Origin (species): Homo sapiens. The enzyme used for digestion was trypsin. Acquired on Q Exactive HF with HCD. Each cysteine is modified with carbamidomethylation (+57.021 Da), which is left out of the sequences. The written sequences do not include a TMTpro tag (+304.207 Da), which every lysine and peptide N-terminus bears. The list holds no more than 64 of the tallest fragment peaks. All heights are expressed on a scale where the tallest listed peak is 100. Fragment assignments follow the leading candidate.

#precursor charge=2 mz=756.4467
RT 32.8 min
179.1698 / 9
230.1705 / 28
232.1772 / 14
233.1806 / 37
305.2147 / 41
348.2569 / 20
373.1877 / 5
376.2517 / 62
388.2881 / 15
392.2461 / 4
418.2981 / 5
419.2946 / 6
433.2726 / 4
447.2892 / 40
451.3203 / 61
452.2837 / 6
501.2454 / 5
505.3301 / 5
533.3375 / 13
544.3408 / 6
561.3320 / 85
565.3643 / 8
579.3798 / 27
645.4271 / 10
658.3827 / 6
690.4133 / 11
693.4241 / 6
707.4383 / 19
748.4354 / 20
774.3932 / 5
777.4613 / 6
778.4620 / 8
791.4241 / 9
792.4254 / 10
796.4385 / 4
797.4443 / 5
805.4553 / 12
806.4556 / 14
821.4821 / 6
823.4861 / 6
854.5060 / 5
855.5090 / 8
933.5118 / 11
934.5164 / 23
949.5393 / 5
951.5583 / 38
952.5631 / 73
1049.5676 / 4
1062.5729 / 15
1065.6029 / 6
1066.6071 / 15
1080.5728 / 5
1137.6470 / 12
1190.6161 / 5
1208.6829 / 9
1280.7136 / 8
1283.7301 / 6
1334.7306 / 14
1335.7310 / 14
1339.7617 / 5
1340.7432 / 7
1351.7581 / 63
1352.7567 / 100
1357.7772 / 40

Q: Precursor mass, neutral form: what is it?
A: Applying (m/z − 1.00728) × 2 yields 1510.879 Da.

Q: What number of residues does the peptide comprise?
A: The peptide has 8 residues.

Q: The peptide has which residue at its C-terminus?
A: Lysine, written K.

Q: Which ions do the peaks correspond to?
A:
m/z 305.2147: intact tag
m/z 348.2569: a1+
m/z 373.1877: internal PFQ
m/z 376.2517: b1+
m/z 419.2946: a2+
m/z 447.2892: b2+
m/z 451.3203: y1+
m/z 501.2454: internal PFQQ
m/z 533.3375: a3+
m/z 561.3320: b3+
m/z 579.3798: y2+
m/z 658.3827: b4+
m/z 690.4133: y3-NH3+
m/z 707.4383: y3+
m/z 777.4613: a5+
m/z 805.4553: b5+
m/z 854.5060: y4+
m/z 933.5118: b6+
m/z 951.5583: y5+
m/z 1065.6029: y6+

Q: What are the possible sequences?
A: AANPFQQK [0.99]